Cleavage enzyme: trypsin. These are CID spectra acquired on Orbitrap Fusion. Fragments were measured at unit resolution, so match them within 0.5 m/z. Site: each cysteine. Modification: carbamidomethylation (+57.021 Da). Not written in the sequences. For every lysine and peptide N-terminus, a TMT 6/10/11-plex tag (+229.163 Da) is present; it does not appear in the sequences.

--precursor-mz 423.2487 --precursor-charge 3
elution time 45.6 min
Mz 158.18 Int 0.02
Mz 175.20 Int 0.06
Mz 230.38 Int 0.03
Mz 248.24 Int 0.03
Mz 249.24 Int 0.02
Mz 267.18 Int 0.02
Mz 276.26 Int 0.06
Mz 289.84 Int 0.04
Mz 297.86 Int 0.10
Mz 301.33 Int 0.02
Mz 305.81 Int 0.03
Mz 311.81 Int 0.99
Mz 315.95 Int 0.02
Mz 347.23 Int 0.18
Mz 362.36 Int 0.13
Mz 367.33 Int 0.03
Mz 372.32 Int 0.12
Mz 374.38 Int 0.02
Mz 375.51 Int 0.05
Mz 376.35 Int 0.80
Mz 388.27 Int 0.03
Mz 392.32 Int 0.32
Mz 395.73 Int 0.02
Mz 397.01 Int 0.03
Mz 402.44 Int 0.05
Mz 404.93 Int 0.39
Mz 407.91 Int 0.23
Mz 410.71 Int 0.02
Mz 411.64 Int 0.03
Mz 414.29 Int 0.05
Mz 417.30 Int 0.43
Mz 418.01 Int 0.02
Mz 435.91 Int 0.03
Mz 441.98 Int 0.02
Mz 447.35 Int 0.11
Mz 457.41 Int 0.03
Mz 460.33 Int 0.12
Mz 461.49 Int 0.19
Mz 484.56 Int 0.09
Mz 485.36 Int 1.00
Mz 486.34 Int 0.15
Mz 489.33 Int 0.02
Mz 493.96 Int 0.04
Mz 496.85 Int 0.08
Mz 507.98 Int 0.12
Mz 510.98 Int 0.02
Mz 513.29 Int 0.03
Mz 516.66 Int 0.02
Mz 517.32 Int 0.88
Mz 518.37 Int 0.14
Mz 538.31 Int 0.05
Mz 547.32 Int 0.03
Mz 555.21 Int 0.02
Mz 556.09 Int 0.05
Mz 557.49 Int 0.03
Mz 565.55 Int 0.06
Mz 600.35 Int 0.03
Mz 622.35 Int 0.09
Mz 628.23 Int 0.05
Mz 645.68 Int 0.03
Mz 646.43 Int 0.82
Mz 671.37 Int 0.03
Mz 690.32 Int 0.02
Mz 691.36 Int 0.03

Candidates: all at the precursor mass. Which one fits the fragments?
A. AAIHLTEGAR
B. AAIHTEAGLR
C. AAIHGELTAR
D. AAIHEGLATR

Answer: D (AAIHEGLATR). Matched b and y ions per candidate: 11 for A, 11 for B, 15 for C and 19 for D.

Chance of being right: 0.99
Identified fragments: 175.20 y1, 276.26 y2, 301.33 b1, 311.81 b4 2+, 347.23 y3, 372.32 b2, 376.35 b5 2+, 392.32 y7 2+, 404.93 b6 2+, 417.30 precursor-H2O 3+, 457.41 a3, 460.33 y4, 461.49 b7 2+, 484.56 y9 2+, 485.36 b3, 486.34 b3 iso1, 496.85 b8 2+, 517.32 y5, 518.37 y5 iso1, 547.32 b9 2+, 622.35 b4, 646.43 y6